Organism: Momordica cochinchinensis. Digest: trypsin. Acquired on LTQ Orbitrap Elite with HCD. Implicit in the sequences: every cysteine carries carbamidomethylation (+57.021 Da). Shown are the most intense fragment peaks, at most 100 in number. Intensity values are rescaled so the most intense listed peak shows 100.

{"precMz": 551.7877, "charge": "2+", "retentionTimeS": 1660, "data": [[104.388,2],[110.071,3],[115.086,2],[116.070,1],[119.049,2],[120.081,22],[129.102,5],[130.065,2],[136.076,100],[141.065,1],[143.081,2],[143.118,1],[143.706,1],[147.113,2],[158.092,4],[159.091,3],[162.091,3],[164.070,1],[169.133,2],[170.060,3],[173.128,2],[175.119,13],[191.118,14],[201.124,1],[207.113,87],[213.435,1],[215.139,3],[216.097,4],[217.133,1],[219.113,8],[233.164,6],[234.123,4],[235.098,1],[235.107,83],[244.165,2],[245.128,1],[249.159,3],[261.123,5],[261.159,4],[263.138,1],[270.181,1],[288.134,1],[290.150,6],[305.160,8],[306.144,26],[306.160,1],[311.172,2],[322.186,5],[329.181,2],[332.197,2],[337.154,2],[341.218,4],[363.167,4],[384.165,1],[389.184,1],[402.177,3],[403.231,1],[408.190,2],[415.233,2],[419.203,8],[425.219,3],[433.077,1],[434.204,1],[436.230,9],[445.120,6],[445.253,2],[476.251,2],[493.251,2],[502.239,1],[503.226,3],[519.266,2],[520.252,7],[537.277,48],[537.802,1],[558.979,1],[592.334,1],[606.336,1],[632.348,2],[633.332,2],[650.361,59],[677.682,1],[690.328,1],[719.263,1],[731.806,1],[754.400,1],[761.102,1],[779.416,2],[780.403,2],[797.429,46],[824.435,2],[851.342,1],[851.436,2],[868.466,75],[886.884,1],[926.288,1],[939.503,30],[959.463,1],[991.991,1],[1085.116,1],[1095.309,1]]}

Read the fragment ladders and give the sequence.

The precursor, m/z 551.7877 with charge state 2+, has neutral mass 1101.561 Da.

The y series goes from the C-terminus, and its starting value is water plus a proton (19.018):
y1 175.119: +156.101 = R
y2 322.186: +147.067 = F
y3 436.230: +114.044 = N
y4 537.277: +101.047 = T
y5 650.361: +113.084 = L/I
y6 797.429: +147.068 = F
y7 868.466: +71.037 = A
y8 939.503: +71.037 = A
Final y -> MH+: 163.07 = Y

b-ion series, N-terminus onward, starting at 1.007 (a proton):
b2 235.107: +234.100 = a gap that may be A + Y, or F + S, or H + P (this step gives no order)
b3 306.144: +71.037 = A

The spectrum is assigned to YAAFITNFR, calculated mass 1101.561 Da. Caveat: nothing in these steps tells L from I.

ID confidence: 99%
Labelled peaks:
mz,ion
115.09,int AA-CO
120.08,imm F
136.08,imm Y
143.08,int AA
158.09,y1-NH3
175.12,y1
191.12,int AF-CO
207.11,a2
215.14,int IT
216.10,int TN
219.11,int AF
233.16,int FI-CO
235.11,b2
261.16,int FI
288.13,b3-H2O
290.15,int AAF
305.16,y2-NH3
306.14,b3
311.17,int ITN-H2O
322.19,y2
329.18,int ITN
332.20,int AFI
363.17,int TNF
403.23,int AAFI
419.20,y3-NH3
436.23,y3
476.25,int FITN
519.27,y4-H2O
520.25,y4-NH3
537.28,y4
632.35,y5-H2O
633.33,y5-NH3
650.36,y5
779.42,y6-H2O
780.40,y6-NH3
797.43,y6
851.44,y7-NH3
868.47,y7
939.50,y8